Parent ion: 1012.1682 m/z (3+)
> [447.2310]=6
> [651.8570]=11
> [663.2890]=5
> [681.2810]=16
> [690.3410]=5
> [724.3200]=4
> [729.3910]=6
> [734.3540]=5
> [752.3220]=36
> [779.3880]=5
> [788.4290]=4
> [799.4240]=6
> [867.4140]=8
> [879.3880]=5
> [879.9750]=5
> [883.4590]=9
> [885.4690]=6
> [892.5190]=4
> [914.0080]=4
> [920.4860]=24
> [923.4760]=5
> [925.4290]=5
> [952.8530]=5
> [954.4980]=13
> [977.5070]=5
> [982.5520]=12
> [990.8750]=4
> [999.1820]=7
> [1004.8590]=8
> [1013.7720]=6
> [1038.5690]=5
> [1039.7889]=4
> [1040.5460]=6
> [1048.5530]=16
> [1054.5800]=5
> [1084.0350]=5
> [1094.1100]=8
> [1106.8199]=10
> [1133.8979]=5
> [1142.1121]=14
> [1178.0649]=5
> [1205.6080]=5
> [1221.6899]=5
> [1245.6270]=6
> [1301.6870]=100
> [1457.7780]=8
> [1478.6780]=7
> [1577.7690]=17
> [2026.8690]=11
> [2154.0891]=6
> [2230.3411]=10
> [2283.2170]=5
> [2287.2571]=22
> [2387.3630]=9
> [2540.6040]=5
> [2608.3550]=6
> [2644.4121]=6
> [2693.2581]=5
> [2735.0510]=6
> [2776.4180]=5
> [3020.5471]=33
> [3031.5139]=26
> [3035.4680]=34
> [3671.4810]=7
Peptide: M[+15.9949]DAYALAPYAGAGPLVGVPGVGAPTPFSFPK
Probability correct: 60%
Could also be: nothing close
Neutral mass: 3033.483 Da
Fragment annotation:
  920.4860 y8
  1048.5530 y10
  1301.6870 y13
  1457.7780 y15
  729.3910 y15(2+)
  2283.2170 y24
  1142.1121 y24(2+)
  752.3220 b7
  1577.7690 b16

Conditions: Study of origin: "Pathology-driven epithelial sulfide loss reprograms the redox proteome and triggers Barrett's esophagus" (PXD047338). Sample organism: Homo sapiens. Conditions of this sample: material: esophageal biopsy. The peptides come from proteins digested with trypsin. The instrument used was timsTOF Pro 2.